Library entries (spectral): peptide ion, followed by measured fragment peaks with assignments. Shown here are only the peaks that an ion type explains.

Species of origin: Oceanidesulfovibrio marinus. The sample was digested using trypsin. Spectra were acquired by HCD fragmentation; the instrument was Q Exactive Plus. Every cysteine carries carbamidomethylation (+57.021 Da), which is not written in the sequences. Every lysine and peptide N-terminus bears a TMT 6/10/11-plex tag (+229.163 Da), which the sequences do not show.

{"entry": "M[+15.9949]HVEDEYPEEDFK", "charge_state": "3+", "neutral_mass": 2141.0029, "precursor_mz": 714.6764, "peak_list": [[1149.505, 14, "b7"], [1085.507, 12, "b7-64"], [993.505, 58, "y6"], [986.445, 23, "b6"], [922.448, 12, "b6-64"], [896.457, 22, "y5"], [767.413, 43, "y4"], [638.370, 32, "y3"], [613.331, 15, "b3"], [575.258, 16, "b7^2+"], [523.344, 64, "y2"], [514.265, 18, "b2"], [497.257, 52, "y6^2+"], [493.725, 83, "b6^2+"], [471.171, 15, "internal PEED"], [429.205, 60, "b5^2+"], [376.275, 47, "y1"], [371.690, 19, "b4^2+"], [356.143, 19, "internal PEE"], [230.170, 100, "intact tag"], [136.076, 34, "immonium Y"], [110.071, 16, "immonium H"]]}
Assignment confidence: 99%

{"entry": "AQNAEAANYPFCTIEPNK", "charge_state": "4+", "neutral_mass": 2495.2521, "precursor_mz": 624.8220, "peak_list": [[1162.570, 16, "b9"], [999.505, 18, "b8"], [885.463, 10, "b7"], [814.426, 12, "b6"], [743.386, 25, "b5"], [716.414, 20, "y4"], [698.403, 11, "y4-18"], [614.346, 21, "b4"], [587.371, 100, "y3"], [543.309, 25, "b3"], [490.318, 25, "y2"], [405.158, 12, "internal PFC"], [376.275, 38, "y1"], [294.189, 52, "y3^2+"], [230.170, 28, "intact tag"], [136.076, 29, "immonium Y"], [120.081, 14, "immonium F"], [102.055, 21, "immonium E"]]}
Assignment confidence: 99%